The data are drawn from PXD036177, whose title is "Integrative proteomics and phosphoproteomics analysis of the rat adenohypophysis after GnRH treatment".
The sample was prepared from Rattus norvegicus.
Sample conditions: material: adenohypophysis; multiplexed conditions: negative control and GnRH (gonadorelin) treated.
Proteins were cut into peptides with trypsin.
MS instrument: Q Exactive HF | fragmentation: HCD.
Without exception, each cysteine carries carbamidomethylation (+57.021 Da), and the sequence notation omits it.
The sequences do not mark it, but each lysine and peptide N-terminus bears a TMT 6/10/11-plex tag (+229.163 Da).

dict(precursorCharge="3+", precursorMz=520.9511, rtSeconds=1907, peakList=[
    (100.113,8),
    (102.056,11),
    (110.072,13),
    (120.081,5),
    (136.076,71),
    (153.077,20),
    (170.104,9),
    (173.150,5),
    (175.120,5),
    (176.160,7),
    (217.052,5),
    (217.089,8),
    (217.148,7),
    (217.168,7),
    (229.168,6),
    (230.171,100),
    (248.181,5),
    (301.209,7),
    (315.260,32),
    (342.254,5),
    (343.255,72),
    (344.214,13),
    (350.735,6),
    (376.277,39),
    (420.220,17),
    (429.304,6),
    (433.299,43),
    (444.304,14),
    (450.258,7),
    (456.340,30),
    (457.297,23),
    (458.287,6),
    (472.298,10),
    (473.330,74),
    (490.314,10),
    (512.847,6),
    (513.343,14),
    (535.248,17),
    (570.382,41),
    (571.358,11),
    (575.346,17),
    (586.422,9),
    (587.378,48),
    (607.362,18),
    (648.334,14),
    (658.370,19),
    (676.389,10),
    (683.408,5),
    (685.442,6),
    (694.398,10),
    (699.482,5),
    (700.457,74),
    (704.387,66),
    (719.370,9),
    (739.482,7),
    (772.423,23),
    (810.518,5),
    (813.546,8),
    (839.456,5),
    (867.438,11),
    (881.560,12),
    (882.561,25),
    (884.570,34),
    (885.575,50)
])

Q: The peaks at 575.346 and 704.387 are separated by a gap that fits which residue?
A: The peaks are 129.041 apart, matching glutamate (E) with residue mass 129.043.

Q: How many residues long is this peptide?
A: A total of 10 residues.

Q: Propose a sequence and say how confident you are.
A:
1. ITMEYSSSGK | 99%

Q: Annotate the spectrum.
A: 376.277 = y1, 433.299 = y2, 607.362 = y4, 694.398 = y5, 343.255 = b1, 444.304 = b2, 575.346 = b3, 704.387 = b4, 676.389 = y5-H2O, 839.456 = y6-H2O, 315.260 = a1, 102.056 = Imm-E, 136.076 = Imm-Y, 230.171 = cleaved tag

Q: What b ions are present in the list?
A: b1, b2, b3 and b4.

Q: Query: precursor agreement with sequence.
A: The m/z calculates to 520.9496, so the error is +2.8 ppm.

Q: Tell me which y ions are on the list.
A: y1, y2, y4 and y5.

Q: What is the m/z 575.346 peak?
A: The identity of the m/z 575.346 peak is b3: the first 3 residues (ITM), charge 1+.